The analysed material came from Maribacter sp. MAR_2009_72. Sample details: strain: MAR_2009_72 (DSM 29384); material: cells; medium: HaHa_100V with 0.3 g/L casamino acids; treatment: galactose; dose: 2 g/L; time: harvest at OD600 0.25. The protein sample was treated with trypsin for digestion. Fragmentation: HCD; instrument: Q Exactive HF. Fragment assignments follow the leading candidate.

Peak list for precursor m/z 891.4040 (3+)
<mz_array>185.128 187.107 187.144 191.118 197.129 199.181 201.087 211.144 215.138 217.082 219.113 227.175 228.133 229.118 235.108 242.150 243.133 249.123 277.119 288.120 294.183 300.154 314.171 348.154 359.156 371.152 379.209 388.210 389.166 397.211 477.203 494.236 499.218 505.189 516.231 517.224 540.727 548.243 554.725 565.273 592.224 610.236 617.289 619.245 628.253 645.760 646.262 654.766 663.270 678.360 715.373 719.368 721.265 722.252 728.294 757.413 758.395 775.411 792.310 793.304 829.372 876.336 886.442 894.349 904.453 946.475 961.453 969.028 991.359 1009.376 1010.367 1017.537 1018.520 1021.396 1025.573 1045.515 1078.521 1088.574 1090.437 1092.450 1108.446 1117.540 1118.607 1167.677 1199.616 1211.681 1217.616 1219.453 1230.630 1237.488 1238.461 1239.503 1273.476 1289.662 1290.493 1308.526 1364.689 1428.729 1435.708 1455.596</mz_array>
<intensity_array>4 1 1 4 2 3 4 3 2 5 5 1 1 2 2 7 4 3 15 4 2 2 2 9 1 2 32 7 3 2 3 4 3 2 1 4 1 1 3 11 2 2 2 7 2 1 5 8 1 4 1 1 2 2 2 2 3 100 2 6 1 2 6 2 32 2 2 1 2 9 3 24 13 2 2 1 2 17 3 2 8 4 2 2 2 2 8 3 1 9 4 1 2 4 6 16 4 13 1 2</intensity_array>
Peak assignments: y7 (775.411) | y8 (904.453) | y3 (379.209) | y9 (1017.537) | y10 (1088.574) | b12 (1308.526) | internal-FE (277.119) | y5 (565.273) | internal-EAF (348.154) | b9 (1009.376) | b11 (1237.488) | b10 (1108.446) | y11 (1217.616) | y7++ (388.210) | y8-H2O (886.442) | b7 (793.304) | b6 (646.262) | internal-AF (219.113) | b2 (217.082) | b5 (517.224) | y4 (494.236) | internal-AF-CO (191.118) | internal-AL (185.128) | y6 (678.360) | y12 (1364.689) | internal-EA (201.087) | internal-LE (243.133) | b3 (288.120) | b10-H2O (1090.437) | internal-PI (211.144) | b4 (389.166) | b5-H2O (499.218) | internal-FE-CO (249.123) | internal-VE (229.118) | b8 (894.349) | b6-H2O (628.253) | internal-LE-CO (215.138) | b4-H2O (371.152) | internal-VEA (300.154) | internal-EAL (314.171) | y11-H2O (1199.616) | b9-H2O (991.359) | internal-PIAD (397.211) | b8-H2O (876.336) | b13 (1455.596) | y5-NH3 (548.243) | internal-TQE (359.156)
Best hit: TDATQEM(ox)TDVEAFEALEPIADGFR
Match confidence: high, 99%
PTMs: oxidation on M7
Chemical formula: C114H174N28O44S
Calculated monoisotopic mass: 2671.1959 Da
Bonds covered: 20 of 23
Neutral mass: 2671.190 Da
Another precursor seems to contribute: GALLPTLVGFFNYNTR (2+), giving b3 (242.150) | y7 (961.453) | y9 (1117.540) | y10 (1230.630) | y12 (1428.729)